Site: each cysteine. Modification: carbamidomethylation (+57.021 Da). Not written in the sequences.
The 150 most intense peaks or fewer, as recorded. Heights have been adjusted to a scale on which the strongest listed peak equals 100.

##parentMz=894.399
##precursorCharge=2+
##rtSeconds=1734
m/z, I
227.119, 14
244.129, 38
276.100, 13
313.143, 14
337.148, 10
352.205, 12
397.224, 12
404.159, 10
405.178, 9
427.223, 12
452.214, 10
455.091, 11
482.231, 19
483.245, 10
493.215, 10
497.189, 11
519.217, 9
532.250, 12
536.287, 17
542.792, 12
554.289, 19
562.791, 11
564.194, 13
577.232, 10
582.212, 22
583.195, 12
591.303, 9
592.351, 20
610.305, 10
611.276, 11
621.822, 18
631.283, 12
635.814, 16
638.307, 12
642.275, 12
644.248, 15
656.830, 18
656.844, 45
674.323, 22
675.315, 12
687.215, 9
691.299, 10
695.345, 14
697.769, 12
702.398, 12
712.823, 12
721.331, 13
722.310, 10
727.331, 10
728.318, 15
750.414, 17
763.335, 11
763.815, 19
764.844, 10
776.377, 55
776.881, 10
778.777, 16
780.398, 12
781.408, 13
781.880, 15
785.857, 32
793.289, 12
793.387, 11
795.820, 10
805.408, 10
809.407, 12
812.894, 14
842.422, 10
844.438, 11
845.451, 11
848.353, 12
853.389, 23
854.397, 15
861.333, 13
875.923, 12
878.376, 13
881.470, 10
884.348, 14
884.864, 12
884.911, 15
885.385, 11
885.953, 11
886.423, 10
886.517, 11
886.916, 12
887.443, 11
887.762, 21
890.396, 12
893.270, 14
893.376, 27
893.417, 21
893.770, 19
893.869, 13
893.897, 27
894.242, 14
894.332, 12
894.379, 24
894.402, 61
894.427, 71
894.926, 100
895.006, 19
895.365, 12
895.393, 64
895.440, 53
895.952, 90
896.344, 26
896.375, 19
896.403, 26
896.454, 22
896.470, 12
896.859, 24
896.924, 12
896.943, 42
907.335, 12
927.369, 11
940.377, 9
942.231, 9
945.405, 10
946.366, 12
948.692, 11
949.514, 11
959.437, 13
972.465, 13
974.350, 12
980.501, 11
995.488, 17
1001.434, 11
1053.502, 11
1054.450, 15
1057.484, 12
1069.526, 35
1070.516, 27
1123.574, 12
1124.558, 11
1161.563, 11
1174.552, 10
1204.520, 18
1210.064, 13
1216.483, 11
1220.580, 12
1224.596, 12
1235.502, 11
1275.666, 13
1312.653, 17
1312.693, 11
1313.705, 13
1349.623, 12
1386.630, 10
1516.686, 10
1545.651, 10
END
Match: YVYKPVMNQTCCPQ (55%); else something else (45%)
Precursor neutral mass: 1786.783 Da
Interpreted peaks: y2+ at 244.13, b12-H2O++ at 763.82, b4+ at 554.29, b4-H2O+ at 536.29, b6+ at 750.41, b8+ at 995.49, y4+ at 564.19, b9+ at 1123.57, b10+ at 1224.60, y7+ at 907.34, y6+ at 793.29, y12++ at 763.34, y10-H2O+ at 1216.48, precursor-H2O++ at 885.39, y3+ at 404.16, b7+ at 881.47

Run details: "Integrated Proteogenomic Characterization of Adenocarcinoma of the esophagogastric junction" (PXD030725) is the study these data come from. Species: Homo sapiens. Proteins were cut into peptides with trypsin. MS/MS acquired on autoflex.